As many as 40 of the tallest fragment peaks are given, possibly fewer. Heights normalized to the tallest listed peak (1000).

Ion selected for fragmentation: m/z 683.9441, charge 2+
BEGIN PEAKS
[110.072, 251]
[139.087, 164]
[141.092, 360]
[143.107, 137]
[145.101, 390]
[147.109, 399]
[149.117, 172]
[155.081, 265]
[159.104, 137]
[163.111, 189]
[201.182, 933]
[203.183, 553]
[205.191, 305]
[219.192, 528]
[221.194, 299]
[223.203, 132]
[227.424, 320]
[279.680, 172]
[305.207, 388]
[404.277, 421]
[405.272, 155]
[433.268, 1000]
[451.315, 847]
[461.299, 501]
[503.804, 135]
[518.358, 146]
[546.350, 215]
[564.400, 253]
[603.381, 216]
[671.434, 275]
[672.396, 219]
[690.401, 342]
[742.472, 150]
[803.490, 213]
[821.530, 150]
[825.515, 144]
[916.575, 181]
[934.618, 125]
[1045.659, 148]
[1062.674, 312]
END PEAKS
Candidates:
1) (itraq8)-QLGSILK(itraq8) (prob. 0.50)
2) (itraq8)-QLGSLLK(itraq8) (prob. 0.50)
I/L variants: identical fragment masses.
Ions assigned (top candidate):
a1 405.272
b1 433.268
y1 451.315
a2 518.358
b2 546.350
y2 564.400
b3 603.381
b4-H2O 672.396
b4 690.401
b5 803.490
y5 821.530
b6 916.575
y6 934.618

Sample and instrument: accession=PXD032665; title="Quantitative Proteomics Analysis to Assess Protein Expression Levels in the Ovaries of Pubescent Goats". The sample was taken from Capra hircus. Enzyme: trypsin. MS/MS acquired on Q Exactive HF.